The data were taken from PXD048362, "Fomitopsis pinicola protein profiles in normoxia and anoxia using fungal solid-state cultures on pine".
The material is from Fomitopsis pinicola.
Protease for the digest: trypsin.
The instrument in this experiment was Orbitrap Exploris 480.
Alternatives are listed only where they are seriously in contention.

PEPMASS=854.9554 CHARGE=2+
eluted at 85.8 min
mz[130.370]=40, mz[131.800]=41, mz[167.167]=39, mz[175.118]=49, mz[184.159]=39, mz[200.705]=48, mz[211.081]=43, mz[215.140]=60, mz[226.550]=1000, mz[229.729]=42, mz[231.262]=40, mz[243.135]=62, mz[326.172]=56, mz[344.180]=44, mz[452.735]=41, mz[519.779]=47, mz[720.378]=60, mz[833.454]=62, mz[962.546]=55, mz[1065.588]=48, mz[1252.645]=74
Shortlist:
1. LETIYQQIAQQAFR (90%)
Formula: C77H121N21O23; Theoretical neutral mass: 1707.8944 Da; Precursor mass error: +1.1 ppm; Cleavages seen: 6 of 13; Observed mass: 1707.896 Da; Stretches of unproven order: L1-E2, Y5-Q7, A9-F13
Fragment assignments: 175.118 y1+; 720.378 y6+; 833.454 y7+; 1252.645 y10+; 243.135 b2+; 344.180 b3+; 326.172 b3-H2O+; 215.140 a2+